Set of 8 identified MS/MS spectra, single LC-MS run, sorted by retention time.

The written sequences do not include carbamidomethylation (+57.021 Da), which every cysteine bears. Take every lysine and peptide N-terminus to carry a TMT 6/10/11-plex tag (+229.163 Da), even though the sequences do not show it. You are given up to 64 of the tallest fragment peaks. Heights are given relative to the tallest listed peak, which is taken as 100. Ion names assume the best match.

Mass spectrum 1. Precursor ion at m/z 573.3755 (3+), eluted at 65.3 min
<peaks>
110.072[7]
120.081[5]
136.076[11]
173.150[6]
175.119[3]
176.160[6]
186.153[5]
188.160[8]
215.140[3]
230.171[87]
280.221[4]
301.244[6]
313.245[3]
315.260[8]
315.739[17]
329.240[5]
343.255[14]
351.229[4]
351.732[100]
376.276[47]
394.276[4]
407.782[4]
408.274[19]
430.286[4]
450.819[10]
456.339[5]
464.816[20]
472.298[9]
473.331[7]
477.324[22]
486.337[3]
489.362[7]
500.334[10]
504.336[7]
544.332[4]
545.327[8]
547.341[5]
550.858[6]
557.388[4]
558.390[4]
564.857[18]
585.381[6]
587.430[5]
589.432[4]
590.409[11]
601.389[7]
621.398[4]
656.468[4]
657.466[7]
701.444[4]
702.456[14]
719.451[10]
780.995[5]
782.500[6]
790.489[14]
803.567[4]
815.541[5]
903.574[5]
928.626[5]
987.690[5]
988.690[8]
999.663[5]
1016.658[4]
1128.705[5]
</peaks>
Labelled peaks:
| m/z | ion |
|---|---|
| 376.276 | y1 +K |
| 477.324 | y2 +T |
| 590.409 | y3 +L |
| 719.451 | y4 +E |
| 790.489 | y5 +A |
| 903.574 | y6 +L |
| 1016.658 | y7 +I |
| 587.430 | b1 +K |
| 702.456 | b2 +D |
| 351.732 | b2++ |
| 815.541 | b3 +I |
| 408.274 | b3++ |
| 928.626 | b4 +L |
| 464.816 | b4++ |
| 999.663 | b5 +A |
| 500.334 | b5++ |
| 1128.705 | b6 +E |
| 564.857 | b6++ |
| 621.398 | b7++ +L |
| 701.444 | y4-H2O |
| 215.140 | int LT |
| 230.171 | whole tag |
Top candidate: KDILAELTK (99%)
Bonds covered: 8 of 8 | From protein: E3 ubiquitin-protein ligase RNF123 (Rnf123, Q5XPI3) | Organism: Mus musculus | Order not shown by the fragments: none

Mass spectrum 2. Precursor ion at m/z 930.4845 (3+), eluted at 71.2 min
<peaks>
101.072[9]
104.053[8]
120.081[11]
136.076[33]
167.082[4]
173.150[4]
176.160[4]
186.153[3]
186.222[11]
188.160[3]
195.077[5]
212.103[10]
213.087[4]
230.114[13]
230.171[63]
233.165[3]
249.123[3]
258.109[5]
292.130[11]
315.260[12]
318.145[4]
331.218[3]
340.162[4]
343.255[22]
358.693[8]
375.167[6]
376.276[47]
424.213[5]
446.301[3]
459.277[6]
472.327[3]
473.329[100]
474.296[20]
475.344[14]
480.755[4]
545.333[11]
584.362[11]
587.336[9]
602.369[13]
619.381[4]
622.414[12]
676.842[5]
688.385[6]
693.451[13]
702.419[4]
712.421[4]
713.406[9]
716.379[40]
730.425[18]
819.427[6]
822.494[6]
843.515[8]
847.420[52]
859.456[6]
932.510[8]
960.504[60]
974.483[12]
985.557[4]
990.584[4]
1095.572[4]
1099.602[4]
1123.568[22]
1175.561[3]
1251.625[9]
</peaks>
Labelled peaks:
| m/z | ion |
|---|---|
| 376.276 | y1 +K |
| 473.329 | y2 +P |
| 602.369 | y3 +E |
| 730.425 | y4 +Q |
| 843.515 | y5 +I |
| 990.584 | y6 +F |
| 331.218 | b1 +T |
| 459.277 | b2 +Q |
| 587.336 | b3 +Q |
| 716.379 | b4 +E |
| 847.420 | b5 +M |
| 960.504 | b6 +L |
| 1123.568 | b7 +Y |
| 1251.625 | b8 +Q |
| 584.362 | y3-H2O |
| 712.421 | y4-H2O |
| 713.406 | y4-NH3 |
| 688.385 | a4 |
| 819.427 | a5 |
| 932.510 | a6 |
| 1095.572 | a7 |
| 212.103 | int QT-H2O |
| 230.114 | int QT |
| 249.123 | int TF |
| 258.109 | int QE |
| 292.130 | int YQ |
| 101.072 | immonium Q |
| 104.053 | immonium M |
| 120.081 | immonium F |
| 136.076 | immonium Y |
| 230.171 | whole tag |
Top candidate: TQQEMLYQTQMSTFIQEPK (99%)
Bonds covered: 14 of 18 | From protein: Titin (Ttn, A2ASS6) | Organism: Mus musculus | Order not shown by the fragments: T9-T13

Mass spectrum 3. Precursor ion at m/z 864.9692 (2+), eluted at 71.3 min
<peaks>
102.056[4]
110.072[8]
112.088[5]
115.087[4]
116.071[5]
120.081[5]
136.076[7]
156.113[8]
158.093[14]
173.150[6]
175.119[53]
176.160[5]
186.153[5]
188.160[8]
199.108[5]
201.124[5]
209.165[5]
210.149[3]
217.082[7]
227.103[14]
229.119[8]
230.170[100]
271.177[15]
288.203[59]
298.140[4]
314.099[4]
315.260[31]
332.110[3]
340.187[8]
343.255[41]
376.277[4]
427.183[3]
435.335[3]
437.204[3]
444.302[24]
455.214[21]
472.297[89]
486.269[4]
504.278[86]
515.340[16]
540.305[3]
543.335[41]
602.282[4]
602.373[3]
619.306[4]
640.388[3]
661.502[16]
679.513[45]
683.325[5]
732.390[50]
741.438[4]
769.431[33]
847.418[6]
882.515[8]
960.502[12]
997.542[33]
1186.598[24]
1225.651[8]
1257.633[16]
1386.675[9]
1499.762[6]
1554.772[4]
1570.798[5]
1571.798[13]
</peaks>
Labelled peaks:
| m/z | ion |
|---|---|
| 175.119 | y1 +R |
| 288.203 | y2 +L |
| 504.278 | y4 +SE |
| 619.306 | y5 +D |
| 732.390 | y6 +L |
| 847.418 | y7 +D |
| 960.502 | y8 +L |
| 1186.598 | y10 +PE |
| 1257.633 | y11 +A |
| 1386.675 | y12 +E |
| 343.255 | b1 +L |
| 472.297 | b2 +E |
| 543.335 | b3 +A |
| 640.388 | b4 +P |
| 769.431 | b5 +E |
| 882.515 | b6 +L |
| 997.542 | b7 +D |
| 1225.651 | b9 +LD |
| 158.093 | y1-NH3 |
| 271.177 | y2-NH3 |
| 486.269 | y4-H2O |
| 602.282 | y5-NH3 |
| 315.260 | a1 |
| 444.302 | a2 |
| 515.340 | a3 |
| 741.438 | a5 |
| 199.108 | int PE-CO |
| 201.124 | int LD-CO |
| 217.082 | int SE |
| 227.103 | int PE |
| 229.119 | int LD |
| 298.140 | int EAP |
| 314.099 | int DSE-H2O |
| 332.110 | int DSE |
| 340.187 | int PEL |
| 427.183 | int EAPE |
| 455.214 | int PELD |
| 683.325 | int PELDLD |
| 102.056 | immonium E |
| 112.088 | immonium R-NH3 |
| 230.170 | whole tag |
Top candidate: LEAPELDLDSELR (99%)
Bonds covered: 11 of 12 | From protein: Titin (Ttn, A2ASS6) | Organism: Mus musculus | Order not shown by the fragments: S10-E11

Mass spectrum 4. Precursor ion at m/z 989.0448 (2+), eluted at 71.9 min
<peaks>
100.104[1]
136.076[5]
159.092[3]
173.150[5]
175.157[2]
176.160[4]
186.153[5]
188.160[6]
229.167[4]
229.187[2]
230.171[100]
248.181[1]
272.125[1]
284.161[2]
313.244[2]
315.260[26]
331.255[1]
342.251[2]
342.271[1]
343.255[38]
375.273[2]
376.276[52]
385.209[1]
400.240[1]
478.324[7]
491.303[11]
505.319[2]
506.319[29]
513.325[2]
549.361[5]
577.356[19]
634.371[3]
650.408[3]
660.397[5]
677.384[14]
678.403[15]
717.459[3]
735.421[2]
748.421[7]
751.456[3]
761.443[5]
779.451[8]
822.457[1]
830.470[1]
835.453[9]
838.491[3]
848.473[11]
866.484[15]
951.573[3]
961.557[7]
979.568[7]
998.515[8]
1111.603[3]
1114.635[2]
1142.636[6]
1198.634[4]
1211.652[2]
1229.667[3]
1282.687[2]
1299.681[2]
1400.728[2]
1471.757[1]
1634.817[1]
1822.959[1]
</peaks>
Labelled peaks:
| m/z | ion |
|---|---|
| 376.276 | y1 +K |
| 491.303 | y2 +D |
| 677.384 | y3 +W |
| 748.421 | y4 +A |
| 835.453 | y5 +S |
| 998.515 | y6 +Y |
| 1111.603 | y7 +L |
| 1198.634 | y8 +S |
| 1299.681 | y9 +T |
| 1400.728 | y10 +T |
| 1471.757 | y11 +A |
| 1634.817 | y12 +Y |
| 343.255 | b1 +L |
| 506.319 | b2 +Y |
| 577.356 | b3 +A |
| 678.403 | b4 +T |
| 779.451 | b5 +T |
| 866.484 | b6 +S |
| 979.568 | b7 +L |
| 1142.636 | b8 +Y |
| 1229.667 | b9 +S |
| 660.397 | b4-H2O |
| 761.443 | b5-H2O |
| 848.473 | b6-H2O |
| 961.557 | b7-H2O |
| 1211.652 | b9-H2O |
| 1282.687 | b10-H2O |
| 315.260 | a1 |
| 478.324 | a2 |
| 549.361 | a3 |
| 650.408 | a4 |
| 751.456 | a5 |
| 838.491 | a6 |
| 951.573 | a7 |
| 1114.635 | a8 |
| 136.076 | immonium Y |
| 159.092 | immonium W |
| 230.171 | whole tag |
Top candidate: LYATTSLYSAWDK (99%)
Bonds covered: 12 of 12 | From protein: Methanethiol oxidase (Selenbp1, P17563) | Organism: Mus musculus | Order not shown by the fragments: none

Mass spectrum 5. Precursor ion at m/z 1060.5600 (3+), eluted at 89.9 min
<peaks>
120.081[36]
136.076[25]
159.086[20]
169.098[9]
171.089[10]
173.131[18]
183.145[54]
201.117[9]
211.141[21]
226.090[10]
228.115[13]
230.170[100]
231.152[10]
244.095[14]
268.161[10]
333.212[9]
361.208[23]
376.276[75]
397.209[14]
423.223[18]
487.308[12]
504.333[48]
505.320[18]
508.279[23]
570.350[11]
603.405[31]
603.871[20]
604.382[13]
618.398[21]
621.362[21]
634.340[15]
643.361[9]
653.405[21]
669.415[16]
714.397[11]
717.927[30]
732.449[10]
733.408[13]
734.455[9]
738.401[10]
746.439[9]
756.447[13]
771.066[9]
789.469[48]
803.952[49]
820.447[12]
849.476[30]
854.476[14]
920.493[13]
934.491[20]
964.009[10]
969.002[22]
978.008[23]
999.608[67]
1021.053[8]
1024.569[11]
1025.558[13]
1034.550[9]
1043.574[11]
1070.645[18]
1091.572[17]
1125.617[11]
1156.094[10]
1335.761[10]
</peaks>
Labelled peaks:
| m/z | ion |
|---|---|
| 376.276 | y1 +K |
| 505.320 | y2 +E |
| 618.398 | y3 +L |
| 1024.569 | y6 +GYW |
| 1125.617 | y7 +T |
| 1335.761 | y9 +PI |
| 634.340 | b4 |
| 733.408 | b5 +V |
| 820.447 | b6 +S |
| 487.308 | y2-H2O |
| 570.350 | b4-CH4SO |
| 669.415 | b5-CH4SO |
| 756.447 | b6-CH4SO |
| 1043.574 | b8-CH4SO |
| 136.076 | immonium Y |
| 230.170 | whole tag |
Top candidate: GSM[Oxidation]LVSWTPPLDNGGSPITGYWLEK (90%)
Bonds covered: 9 of 24 | From protein: Titin (Ttn, A2ASS6) | Organism: Mus musculus | Order not shown by the fragments: G1-L4, W7-S16, P17-I18, G20-W22

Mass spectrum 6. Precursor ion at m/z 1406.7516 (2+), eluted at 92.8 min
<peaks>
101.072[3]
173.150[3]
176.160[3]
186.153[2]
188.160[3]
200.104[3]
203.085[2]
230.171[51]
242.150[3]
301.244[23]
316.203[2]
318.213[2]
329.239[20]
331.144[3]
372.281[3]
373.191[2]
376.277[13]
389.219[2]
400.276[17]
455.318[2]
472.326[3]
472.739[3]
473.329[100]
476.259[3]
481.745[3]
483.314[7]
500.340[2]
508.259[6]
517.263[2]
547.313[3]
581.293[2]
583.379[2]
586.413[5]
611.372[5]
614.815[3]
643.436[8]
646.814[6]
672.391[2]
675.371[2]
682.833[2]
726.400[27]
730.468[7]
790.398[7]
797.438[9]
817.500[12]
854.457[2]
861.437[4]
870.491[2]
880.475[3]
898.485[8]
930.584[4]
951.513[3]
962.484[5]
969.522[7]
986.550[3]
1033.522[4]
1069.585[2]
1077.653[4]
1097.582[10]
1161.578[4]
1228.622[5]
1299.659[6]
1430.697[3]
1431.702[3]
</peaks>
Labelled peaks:
| m/z | ion |
|---|---|
| 376.277 | y1 +K |
| 473.329 | y2 +P |
| 586.413 | y3 +L |
| 643.436 | y4 +G |
| 730.468 | y5 +S |
| 817.500 | y6 +S |
| 930.584 | y7 +I |
| 1077.653 | y8 +F |
| 329.239 | b1 +V |
| 400.276 | b2 +A |
| 547.313 | b3 +M[Oxidation] |
| 675.371 | b4 +Q |
| 790.398 | b5 +D |
| 861.437 | b6 +A |
| 962.484 | b7 +T |
| 1033.522 | b8 +A |
| 1161.578 | b9 +Q |
| 455.318 | y2-H2O |
| 483.314 | b3-CH4SO |
| 611.372 | b4-CH4SO |
| 726.400 | b5-CH4SO |
| 797.438 | b6-CH4SO |
| 898.485 | b7-CH4SO |
| 969.522 | b8-CH4SO |
| 1097.582 | b9-CH4SO |
| 1228.622 | b10-CH4SO |
| 1299.659 | b11-CH4SO |
| 1430.697 | b12-CH4SO |
| 301.244 | a1 |
| 372.281 | a2 |
| 200.104 | int AQ |
| 203.085 | int MA |
| 242.150 | int LQ |
| 331.144 | int AQM |
| 373.191 | int MLQ |
| 389.219 | int LQF |
| 101.072 | immonium Q |
| 230.171 | whole tag |
| 1431.702 | b12-CH4SO 13C |
Top candidate: VAM[Oxidation]QDATAQMAMLQFISSGLPK (99%)
Bonds covered: 17 of 21 | From protein: Aconitate hydratase, mitochondrial (Aco2, Q99KI0) | Organism: Mus musculus | Order not shown by the fragments: M10-Q14

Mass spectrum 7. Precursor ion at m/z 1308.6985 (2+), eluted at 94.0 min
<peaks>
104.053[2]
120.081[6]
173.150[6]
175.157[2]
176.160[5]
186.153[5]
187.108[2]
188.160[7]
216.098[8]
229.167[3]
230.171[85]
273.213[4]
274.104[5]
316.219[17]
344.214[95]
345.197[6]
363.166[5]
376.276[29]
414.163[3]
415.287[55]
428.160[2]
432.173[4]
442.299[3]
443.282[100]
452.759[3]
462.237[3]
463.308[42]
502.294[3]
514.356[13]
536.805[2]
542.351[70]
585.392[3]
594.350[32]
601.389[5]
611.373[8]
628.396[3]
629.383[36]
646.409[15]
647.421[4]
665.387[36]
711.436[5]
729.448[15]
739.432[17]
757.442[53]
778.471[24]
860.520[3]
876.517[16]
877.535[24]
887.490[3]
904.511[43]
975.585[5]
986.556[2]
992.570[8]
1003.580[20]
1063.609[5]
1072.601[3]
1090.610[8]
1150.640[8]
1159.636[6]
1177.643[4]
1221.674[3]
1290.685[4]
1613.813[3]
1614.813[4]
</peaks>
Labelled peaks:
| m/z | ion |
|---|---|
| 376.276 | y1 +K |
| 463.308 | y2 +S |
| 594.350 | y3 +M |
| 665.387 | y4 +A |
| 778.471 | y5 +L |
| 877.535 | y6 +V |
| 992.570 | y7 +D |
| 1063.609 | y8 +A |
| 1150.640 | y9 +S |
| 1221.674 | y10 +A |
| 1613.813 | y14 |
| 344.214 | b1 +N |
| 443.282 | b2 +V |
| 542.351 | b3 +V |
| 629.383 | b4 +S |
| 757.442 | b5 +Q |
| 904.511 | b6 +F |
| 1003.580 | b7 +V |
| 1090.610 | b8 +S |
| 1177.643 | b9 +S |
| 860.520 | y6-NH3 |
| 611.373 | b4-H2O |
| 739.432 | b5-H2O |
| 887.490 | b6-NH3 |
| 986.556 | b7-NH3 |
| 1072.601 | b8-H2O |
| 1159.636 | b9-H2O |
| 1290.685 | b10-H2O |
| 316.219 | a1 |
| 415.287 | a2 |
| 514.356 | a3 |
| 601.389 | a4 |
| 729.448 | a5 |
| 876.517 | a6 |
| 975.585 | a7 |
| 187.108 | int VS |
| 216.098 | int SQ |
| 274.104 | int SAD |
| 363.166 | int SQF |
| 462.237 | int VSQF |
| 104.053 | immonium M |
| 120.081 | immonium F |
| 230.171 | whole tag |
| 1614.813 | y14 13C |
Top candidate: NVVSQFVSSMSASADVLAMSK (99%)
Bonds covered: 19 of 20 | From protein: Cytochrome b-c1 complex subunit Rieske, mitochondrial (Uqcrfs1, Q9CR68) | Organism: Mus musculus | Order not shown by the fragments: M10-S11

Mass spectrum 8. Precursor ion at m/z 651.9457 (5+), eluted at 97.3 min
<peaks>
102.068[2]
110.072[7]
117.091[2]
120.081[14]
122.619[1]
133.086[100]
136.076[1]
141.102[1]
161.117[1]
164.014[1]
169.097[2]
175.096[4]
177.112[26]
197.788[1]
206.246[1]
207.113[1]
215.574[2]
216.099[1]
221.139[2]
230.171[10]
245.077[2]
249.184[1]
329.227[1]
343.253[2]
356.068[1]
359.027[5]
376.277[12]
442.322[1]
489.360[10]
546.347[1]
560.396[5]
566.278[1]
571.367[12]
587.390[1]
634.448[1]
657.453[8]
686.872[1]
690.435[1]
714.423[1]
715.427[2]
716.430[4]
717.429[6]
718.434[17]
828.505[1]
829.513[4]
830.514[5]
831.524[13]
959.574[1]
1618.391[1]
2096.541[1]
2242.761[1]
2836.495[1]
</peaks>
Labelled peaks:
| m/z | ion |
|---|---|
| 376.277 | y1 +K |
| 489.360 | y2 +L |
| 560.396 | y3 +A |
| 657.453 | y4 +P |
| 329.227 | y4++ |
| 343.253 | b1 +I |
| 442.322 | b2 +V |
| 571.367 | b3 +E |
| 718.434 | b4 +F |
| 831.524 | b5 +L |
| 959.574 | b6 +Q |
| 690.435 | a4 |
| 120.081 | immonium F |
| 230.171 | whole tag |
Top candidate: IVEFLQSFDEITAM[Oxidation]TGDGVNDAPALK (90%)
Bonds covered: 10 of 25 | From protein: Sarcoplasmic/endoplasmic reticulum calcium ATPase 2 (Atp2a2, O55143) | Organism: Mus musculus | Order not shown by the fragments: S7-A22

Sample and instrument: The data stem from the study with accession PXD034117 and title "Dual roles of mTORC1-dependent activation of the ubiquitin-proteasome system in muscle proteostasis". Sample origin: Mus musculus. Gastrocnemius or tibialis anterior lysed in SDC, trypsin digested, TMT 10-plex labeled, high-pH fractionated into 12 fractions; nanoLC (EASY-nLC 1000, C18, 90 min gradient) on Q Exactive HF, HCD. Conditions of this sample: material: skeletal muscle. The digest was prepared with trypsin. The mass spectrometer used for acquisition was Q Exactive HF.